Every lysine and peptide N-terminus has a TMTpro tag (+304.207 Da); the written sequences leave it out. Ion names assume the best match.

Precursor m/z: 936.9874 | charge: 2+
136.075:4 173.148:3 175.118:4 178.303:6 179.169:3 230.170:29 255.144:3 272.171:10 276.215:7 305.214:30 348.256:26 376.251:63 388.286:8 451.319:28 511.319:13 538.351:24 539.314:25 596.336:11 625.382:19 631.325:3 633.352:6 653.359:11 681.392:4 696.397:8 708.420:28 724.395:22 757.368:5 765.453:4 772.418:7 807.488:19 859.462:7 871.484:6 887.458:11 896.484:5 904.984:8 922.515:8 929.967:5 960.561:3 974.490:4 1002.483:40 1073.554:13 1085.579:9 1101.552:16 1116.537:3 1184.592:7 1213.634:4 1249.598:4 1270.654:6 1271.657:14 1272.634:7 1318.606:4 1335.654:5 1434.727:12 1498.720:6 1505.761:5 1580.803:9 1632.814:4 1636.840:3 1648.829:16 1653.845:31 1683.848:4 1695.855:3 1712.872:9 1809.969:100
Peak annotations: y1 +K at 451.319; y2 +S at 538.351; y3 +S at 625.382; y4 +M[Oxidation] at 772.418; y5 +V at 871.484; b1 +A at 376.251; b2 +Y at 539.314; b3 +G at 596.336; b4 +G at 653.359; b5 +A at 724.395; b6 +Y at 887.458; b7 +D at 1002.483; b8 +V at 1101.552; y4-CH4SO at 708.420; y5-CH4SO at 807.488; y6-CH4SO at 922.515; y7-CH4SO at 1085.579; y9-CH4SO at 1213.634; y10-CH4SO at 1270.654; b9-CH4SO at 1184.592; a1 at 348.256; a2 at 511.319; a5 at 696.397; a6 at 859.462; a7 at 974.490; a8 at 1073.554; precursor-CH4SO^2 at 904.984; immonium Y at 136.075; intact tag at 305.214
Call: AYGGAYDVM[Oxidation]SSK
Conf.: 0.99
Theoretical neutral mass: 1871.9584 Da
Share of listed intensity explained: 58%
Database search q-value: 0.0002
Protein's organism: Mus musculus
Order taken from the database: none

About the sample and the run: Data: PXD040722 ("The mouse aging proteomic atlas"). Sample: Mus musculus. The sample: strain: C57BL/6J; genotype: wild type; mixed in run: ages 6, 15, 24 and 30 months. The proteins underwent trypsin digestion. MS instrument: Orbitrap Fusion Lumos.